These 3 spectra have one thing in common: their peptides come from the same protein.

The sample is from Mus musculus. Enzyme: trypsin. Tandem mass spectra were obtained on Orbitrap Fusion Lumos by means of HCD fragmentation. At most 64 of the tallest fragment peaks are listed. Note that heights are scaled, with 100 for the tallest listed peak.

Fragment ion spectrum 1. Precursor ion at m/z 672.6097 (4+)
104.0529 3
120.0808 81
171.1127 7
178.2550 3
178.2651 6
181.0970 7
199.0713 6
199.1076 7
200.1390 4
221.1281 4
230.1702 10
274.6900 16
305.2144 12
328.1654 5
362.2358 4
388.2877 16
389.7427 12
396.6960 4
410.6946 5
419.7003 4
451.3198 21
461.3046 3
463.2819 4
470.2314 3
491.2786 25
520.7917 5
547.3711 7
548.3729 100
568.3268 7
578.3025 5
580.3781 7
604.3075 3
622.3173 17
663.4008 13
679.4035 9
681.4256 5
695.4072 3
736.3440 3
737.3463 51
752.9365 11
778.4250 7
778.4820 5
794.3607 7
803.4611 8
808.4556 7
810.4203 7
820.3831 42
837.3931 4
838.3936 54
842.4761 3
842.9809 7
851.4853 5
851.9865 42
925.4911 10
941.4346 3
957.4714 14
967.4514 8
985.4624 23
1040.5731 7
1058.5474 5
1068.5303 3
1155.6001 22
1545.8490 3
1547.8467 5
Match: (+304.21)-GEMDTFPTFK(+304.21)FDDPK(+304.21)
Est. probability: 0.99
Identified fragments:
mz,ion
548.3729,y2
120.0808,F immonium
838.3936,b5
737.3463,b4
851.9865,y9 2+
820.3831,b5-H2O
491.2786,b2
985.4624,b6
451.3198,y1
622.3173,b3
274.6900,y2 2+
957.4714,a6
663.4008,y3
305.2144,cleaved tag
752.9365,y7 2+
925.4911,y5
679.4035,y6 2+
803.4611,y8 2+
967.4514,b6-H2O
842.9809,y9-H2O 2+
568.3268,y9 3+
181.0970,internal PT-H2O
580.3781,internal FK(+304.21)
1040.5731,internal PTFK(+304.21)FD
171.1127,internal PT-CO
199.1076,internal PT
778.4250,y4
778.4820,internal PTFK(+304.21)
681.4256,internal TFK(+304.21)
362.2358,b1
463.2819,a2
104.0529,M immonium
695.4072,internal K(+304.21)FD
604.3075,b3-H2O
842.4761,internal FK(+304.21)FD

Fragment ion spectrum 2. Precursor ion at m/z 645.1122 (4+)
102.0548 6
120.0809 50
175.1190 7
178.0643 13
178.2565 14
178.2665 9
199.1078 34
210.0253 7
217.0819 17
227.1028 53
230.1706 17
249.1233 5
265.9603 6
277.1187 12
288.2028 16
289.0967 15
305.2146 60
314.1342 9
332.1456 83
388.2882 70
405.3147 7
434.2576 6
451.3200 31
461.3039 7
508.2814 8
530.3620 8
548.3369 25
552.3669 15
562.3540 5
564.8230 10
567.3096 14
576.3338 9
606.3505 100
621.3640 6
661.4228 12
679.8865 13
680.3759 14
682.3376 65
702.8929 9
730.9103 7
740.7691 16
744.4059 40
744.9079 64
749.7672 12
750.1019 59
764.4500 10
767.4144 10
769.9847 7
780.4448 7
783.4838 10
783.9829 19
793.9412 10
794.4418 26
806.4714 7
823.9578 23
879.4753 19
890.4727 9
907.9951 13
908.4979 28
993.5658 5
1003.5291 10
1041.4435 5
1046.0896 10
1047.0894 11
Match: (+304.21)-FDDPK(+304.21)FEVIDK(+304.21)PQS
Est. probability: 0.90
Identified fragments:
mz,ion
606.3505,b5 2+
682.3376,b3
744.9079,b7 2+ iso1
305.2146,cleaved tag
120.0809,F immonium
744.4059,b7 2+
908.4979,b10 2+ iso1
217.0819,y2-NH3
567.3096,b2
679.8865,b6 2+
907.9951,b10 2+
749.7672,b11 3+
661.4228,internal IDK(+304.21)
793.9412,b8 2+
314.1342,y3-NH3
806.4714,internal PK(+304.21)FE
102.0548,E immonium

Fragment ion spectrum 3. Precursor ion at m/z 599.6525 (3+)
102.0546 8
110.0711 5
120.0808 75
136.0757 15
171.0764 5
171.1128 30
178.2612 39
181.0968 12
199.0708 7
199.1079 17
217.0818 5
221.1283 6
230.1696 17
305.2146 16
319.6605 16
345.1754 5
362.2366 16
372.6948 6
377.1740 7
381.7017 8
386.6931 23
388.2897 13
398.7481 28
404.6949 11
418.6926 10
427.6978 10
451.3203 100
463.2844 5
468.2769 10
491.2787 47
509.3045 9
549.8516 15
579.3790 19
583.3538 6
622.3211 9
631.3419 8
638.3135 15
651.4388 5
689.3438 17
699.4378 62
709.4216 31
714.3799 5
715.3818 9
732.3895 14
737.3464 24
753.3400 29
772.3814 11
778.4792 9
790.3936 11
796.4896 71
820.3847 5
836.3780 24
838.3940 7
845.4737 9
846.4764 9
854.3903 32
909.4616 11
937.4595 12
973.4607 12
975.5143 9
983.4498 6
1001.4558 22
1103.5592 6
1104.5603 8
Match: (+304.21)-GEM(+15.99)DTFPTFK(+304.21)
Est. probability: 0.99
Identified fragments:
mz,ion
451.3203,y1
120.0808,F immonium
796.4896,y4
699.4378,y3
491.2787,b2
854.3903,b5
171.1128,internal PT-CO
753.3400,b4
398.7481,y4 2+
836.3780,b5-H2O
1001.4558,b6
689.3438,b4-CH4SO
199.1079,internal PT
305.2146,cleaved tag
362.2366,b1
638.3135,b3
181.0968,internal PT-H2O
973.4607,a6
937.4595,b6-CH4SO
790.3936,b5-CH4SO
778.4792,y4-H2O
102.0546,E immonium
199.0708,internal DT-H2O
983.4498,b6-H2O
217.0818,internal DT
463.2844,a2

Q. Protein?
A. ATP synthase peripheral stalk subunit F6, mitochondrial (Atp5pf, P97450).

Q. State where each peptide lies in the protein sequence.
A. GEMDTFPTFK (85-94), GEMDTFPTFKFDDPK (85-99), FDDPKFEVIDKPQS (95-108).

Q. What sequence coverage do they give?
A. Sequence coverage is 22% (24 of 108 residues).